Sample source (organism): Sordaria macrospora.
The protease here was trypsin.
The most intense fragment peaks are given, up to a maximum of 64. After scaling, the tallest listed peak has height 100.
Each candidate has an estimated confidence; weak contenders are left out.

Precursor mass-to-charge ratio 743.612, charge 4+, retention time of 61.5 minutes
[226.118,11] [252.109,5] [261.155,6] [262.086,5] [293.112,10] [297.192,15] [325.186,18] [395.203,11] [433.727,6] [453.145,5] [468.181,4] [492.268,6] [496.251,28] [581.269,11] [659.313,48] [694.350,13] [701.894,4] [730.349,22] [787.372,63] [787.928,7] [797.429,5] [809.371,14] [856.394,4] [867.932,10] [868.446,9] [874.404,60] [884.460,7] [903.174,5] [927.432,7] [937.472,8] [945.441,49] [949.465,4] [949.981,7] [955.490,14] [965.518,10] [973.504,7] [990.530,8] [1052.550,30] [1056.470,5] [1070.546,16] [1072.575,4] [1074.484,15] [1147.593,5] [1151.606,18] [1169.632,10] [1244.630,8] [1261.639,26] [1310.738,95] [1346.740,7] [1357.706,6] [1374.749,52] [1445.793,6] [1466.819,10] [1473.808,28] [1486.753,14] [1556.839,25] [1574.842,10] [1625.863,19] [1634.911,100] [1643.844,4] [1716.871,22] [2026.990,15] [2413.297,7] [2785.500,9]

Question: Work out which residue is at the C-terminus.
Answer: Arginine [R].

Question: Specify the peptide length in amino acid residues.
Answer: It contains 27 residues.

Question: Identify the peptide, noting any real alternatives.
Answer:
- GGHSELLDKPINIVTC(+57.02)YEASGAYTYGR, probability 0.99

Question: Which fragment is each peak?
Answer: 787.37 = y7; 874.40 = y8; 1374.75 = b13; 945.44 = y9; 659.31 = y5; 1473.81 = b14; 496.25 = y4; 1261.64 = b12; 1556.84 = b15-H2O; 1716.87 = b16-H2O; 730.35 = y6; 325.19 = int. PIN; 1074.48 = y10; 2026.99 = b18; 809.37 = b8; 694.35 = b7; 581.27 = b6; 395.20 = y3; 293.11 = int. YE; 1574.84 = b15; 1244.63 = b12-NH3; 937.47 = b9; 1346.74 = a13; 787.93 = b15 2+; 927.43 = y9-H2O; 1357.71 = b13-NH3; 453.15 = int. C(+57.02)YE; 1056.47 = y10-H2O; 262.09 = int. TC(+57.02); 252.11 = b3; 468.18 = b5; 856.39 = y8-H2O

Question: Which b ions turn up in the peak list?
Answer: b3, b5, b6, b7, b8, b9, b12, b13, b14, b15 and b18.